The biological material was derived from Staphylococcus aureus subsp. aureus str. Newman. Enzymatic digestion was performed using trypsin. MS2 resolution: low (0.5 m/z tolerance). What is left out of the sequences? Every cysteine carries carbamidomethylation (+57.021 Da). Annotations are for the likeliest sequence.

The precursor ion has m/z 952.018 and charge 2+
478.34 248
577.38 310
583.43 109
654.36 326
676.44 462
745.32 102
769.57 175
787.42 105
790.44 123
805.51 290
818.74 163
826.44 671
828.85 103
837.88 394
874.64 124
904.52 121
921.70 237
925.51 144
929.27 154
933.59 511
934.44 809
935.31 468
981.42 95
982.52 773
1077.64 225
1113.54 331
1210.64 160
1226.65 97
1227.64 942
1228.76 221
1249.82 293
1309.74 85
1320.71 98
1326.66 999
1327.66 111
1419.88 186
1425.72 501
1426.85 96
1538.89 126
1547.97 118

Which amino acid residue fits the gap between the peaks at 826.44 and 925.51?
The step is 99.07; valine (V) has residue mass 99.07 and matches it.

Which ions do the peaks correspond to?
478.34 b4, 577.38 b5, 583.43 y5, 654.36 y6, 676.44 b6, 790.44 b7, 826.44 y8, 837.88 y16^2, 904.52 b8-NH3, 921.70 b8, 925.51 y9, 982.52 y10, 1077.64 b10, 1113.54 y11, 1210.64 y12-NH3, 1227.64 y12, 1228.76 y12 iso1, 1249.82 b12, 1309.74 y13-NH3, 1320.71 b13, 1326.66 y13, 1327.66 y13 iso1, 1419.88 b14, 1425.72 y14, 1426.85 y14 iso1, 1538.89 y15, 1547.97 b15

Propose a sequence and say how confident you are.
IDK(+8.01)IVVNMGVGDAVQNSK(+8.01)
Posterior probability: 99%

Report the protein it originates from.
Large ribosomal subunit protein uL5 (rplE, A6QJ80), residues 31 to 48.

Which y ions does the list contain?
y5, y6, y8, y9, y10, y11, y12, y13, y14, y15 and y16.

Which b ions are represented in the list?
b4, b5, b6, b7, b8, b10, b12, b13, b14 and b15.

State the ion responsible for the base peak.
Ion y13 is the peak at m/z 1326.66: the last 13 residues (VNMGVGDAVQNSK), charge 1+.